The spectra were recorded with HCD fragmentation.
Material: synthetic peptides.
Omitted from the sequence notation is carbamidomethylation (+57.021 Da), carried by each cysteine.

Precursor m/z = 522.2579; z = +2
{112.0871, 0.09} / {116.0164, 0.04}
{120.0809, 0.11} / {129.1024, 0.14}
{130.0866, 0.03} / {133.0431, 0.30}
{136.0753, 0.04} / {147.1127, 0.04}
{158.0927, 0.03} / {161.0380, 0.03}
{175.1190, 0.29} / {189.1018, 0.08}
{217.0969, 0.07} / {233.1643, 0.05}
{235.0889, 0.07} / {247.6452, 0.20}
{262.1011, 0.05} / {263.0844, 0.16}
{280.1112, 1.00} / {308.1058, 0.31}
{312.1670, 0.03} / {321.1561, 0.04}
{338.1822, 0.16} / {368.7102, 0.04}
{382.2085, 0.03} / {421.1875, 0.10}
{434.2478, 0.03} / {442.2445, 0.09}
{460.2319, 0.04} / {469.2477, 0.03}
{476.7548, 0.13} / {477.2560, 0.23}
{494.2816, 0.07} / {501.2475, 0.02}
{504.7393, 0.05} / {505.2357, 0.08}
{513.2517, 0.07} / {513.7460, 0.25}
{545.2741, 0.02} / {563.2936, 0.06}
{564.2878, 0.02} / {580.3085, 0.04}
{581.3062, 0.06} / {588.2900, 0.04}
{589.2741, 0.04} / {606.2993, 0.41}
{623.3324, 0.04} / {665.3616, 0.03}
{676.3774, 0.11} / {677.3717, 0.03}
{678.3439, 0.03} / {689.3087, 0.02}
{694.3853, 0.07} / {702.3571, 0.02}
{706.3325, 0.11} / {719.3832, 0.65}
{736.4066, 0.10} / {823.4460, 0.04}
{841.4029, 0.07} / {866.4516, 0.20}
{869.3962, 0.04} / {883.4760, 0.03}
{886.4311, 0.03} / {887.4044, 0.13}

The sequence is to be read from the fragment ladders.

With m/z 522.2579 and charge 2+, the precursor has a neutral mass of 1042.501 Da.

y ladder as read from the C-terminus, with water plus a proton (19.018) as the base:
y1 175.1190: +156.1012 = R
y2 338.1822: +163.0632 = Y
y3 494.2816: +156.0994 = R
y4 623.3324: +129.0508 = E
y5 736.4066: +113.0742 = L/I
y6 883.4760: +147.0694 = F
Difference between MH+ and the last y ion: 160.03 = C(+57.02)

Series: b; read from: N-terminus; start: a proton (1.007):
b2 308.1058: +307.0985 = a mass that would fit C(+57.02) + F
b3 421.1875: +113.0817 = L/I
b5 706.3325: +285.1450 = a mass that would fit E + R, or V + W
b6 869.3962: +163.0637 = Y
Taking water and the last b ion from MH+ leaves 156.10 = R

Matched to CFLERYR, 1042.502 Da calc. Telling L from I takes more than these masses.

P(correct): 99%
What each peak is: 280.11 [a_2]; 719.38 [y_5-NH3]; 606.30 [y_4-NH3]; 308.11 [b_2]; 133.04 [a_1]; 175.12 [y_1]; 513.75 [p-NH3++]; 477.26 [y_3-NH3]; 866.45 [y_6-NH3]; 338.18 [y_2]; 120.08 [imm(F)]; 706.33 [b_5]; 736.41 [y_5]; 421.19 [b_3]; 442.24 [y_6++]; 112.09 [imm(R-NH3)]; 513.25 [p-H2O++]; 841.40 [a_6]; 494.28 [y_3]; 869.40 [b_6]; 623.33 [y_4]; 136.08 [imm(Y)]; 321.16 [y_2-NH3]; 368.71 [y_5++]; 158.09 [y_1-NH3]; 312.17 [y_4++]; 883.48 [y_6]; 689.31 [b_5-NH3]